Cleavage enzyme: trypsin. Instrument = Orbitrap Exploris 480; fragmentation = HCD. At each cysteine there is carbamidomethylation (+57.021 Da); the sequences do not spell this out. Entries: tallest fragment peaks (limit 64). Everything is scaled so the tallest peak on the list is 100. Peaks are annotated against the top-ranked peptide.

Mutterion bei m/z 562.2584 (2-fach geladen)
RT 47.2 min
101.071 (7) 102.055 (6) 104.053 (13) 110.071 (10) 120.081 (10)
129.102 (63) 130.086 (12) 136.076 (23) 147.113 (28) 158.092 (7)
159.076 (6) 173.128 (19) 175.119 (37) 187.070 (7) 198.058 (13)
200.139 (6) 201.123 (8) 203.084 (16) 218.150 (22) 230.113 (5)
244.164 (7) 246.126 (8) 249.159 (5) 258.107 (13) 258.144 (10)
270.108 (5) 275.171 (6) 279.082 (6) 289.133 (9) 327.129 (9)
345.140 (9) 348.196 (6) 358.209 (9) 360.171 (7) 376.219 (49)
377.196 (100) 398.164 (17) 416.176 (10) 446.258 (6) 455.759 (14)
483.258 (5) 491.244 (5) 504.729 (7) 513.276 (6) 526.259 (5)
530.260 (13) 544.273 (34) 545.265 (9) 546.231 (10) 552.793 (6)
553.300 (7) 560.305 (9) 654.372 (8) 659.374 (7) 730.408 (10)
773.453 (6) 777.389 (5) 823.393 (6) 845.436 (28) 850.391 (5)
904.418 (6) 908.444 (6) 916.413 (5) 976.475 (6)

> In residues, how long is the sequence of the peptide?
Peptide length = 10 residues.

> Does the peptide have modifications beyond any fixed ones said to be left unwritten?
Yes. Mods: oxidation on M1.

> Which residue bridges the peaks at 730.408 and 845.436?
Measured gap 115.028 versus residue mass 115.027: a match to aspartate (D).

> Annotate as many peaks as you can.
147.113: y1
446.258: y4
560.305: y5
659.374: y6
730.408: y7
845.436: y8
976.475: y9
279.082: b2
129.102: y1-H2O
130.086: y1-NH3
258.144: y2-H2O
530.260: parent-CH4SO++
102.055: immonium E
104.053: immonium M

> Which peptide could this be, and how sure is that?
M(+15.99)MDAVNGLEK [90%] or MM(+15.99)DAVNGLEK [5%]